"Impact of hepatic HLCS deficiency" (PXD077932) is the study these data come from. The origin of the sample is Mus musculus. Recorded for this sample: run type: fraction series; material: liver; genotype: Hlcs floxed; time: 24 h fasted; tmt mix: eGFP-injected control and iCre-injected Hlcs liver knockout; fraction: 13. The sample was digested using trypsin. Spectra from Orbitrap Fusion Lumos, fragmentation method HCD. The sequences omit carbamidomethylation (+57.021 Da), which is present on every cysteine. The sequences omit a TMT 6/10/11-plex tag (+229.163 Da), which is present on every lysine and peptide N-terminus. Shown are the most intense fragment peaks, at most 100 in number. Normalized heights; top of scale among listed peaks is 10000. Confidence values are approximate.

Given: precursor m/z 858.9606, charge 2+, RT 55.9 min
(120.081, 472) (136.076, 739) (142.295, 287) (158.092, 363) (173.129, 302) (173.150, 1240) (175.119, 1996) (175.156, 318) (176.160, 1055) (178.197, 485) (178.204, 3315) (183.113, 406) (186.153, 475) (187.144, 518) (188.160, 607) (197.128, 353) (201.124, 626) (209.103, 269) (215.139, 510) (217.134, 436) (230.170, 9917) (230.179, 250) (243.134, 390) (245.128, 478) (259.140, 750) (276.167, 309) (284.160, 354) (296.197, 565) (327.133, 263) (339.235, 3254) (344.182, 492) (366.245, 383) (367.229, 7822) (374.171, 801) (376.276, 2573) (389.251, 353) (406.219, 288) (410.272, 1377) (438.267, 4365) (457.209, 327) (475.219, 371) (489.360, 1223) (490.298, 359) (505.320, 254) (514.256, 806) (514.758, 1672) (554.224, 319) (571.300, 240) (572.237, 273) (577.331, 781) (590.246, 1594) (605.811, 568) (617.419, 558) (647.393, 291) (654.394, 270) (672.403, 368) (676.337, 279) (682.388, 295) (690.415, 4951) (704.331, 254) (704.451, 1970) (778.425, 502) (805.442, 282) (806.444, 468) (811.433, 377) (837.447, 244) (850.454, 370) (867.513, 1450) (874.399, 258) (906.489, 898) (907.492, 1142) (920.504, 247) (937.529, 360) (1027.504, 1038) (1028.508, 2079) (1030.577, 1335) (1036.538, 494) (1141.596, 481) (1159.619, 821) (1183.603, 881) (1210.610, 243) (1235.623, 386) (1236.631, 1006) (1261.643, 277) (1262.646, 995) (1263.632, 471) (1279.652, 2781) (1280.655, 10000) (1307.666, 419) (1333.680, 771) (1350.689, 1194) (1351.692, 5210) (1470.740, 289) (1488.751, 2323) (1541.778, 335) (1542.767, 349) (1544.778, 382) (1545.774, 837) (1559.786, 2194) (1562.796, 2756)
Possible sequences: {"HAPFETDISTLTR": "99%"}
Precursor error: +1.2 ppm
Matched intensity: 43%
Bond coverage: 11 of 12
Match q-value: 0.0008
Taxon: Mus musculus
Peptide ends: one end was not made by the enzyme
Fragment annotation: 175.119 = y_1; 276.167 = y_2; 389.251 = y_3; 490.298 = y_4; 577.331 = y_5; 690.415 = y_6; 805.442 = y_7; 906.489 = y_8; 1279.652 = y_11; 1350.689 = y_12; 367.229 = b_1; 438.267 = b_2; 682.388 = b_4; 811.433 = b_5; 1027.504 = b_7; 514.256 = b_7^2; 158.092 = y_1-NH3; 259.140 = y_2-NH3; 672.403 = y_6-H2O; 1261.643 = y_11-H2O; 339.235 = a_1; 410.272 = a_2; 654.394 = a_4; 850.454 = parent-NH3^2; 374.171 = internal-PFE; 475.219 = internal-PFET; 590.246 = internal-PFETD; 120.081 = imm(F); 230.170 = intact tag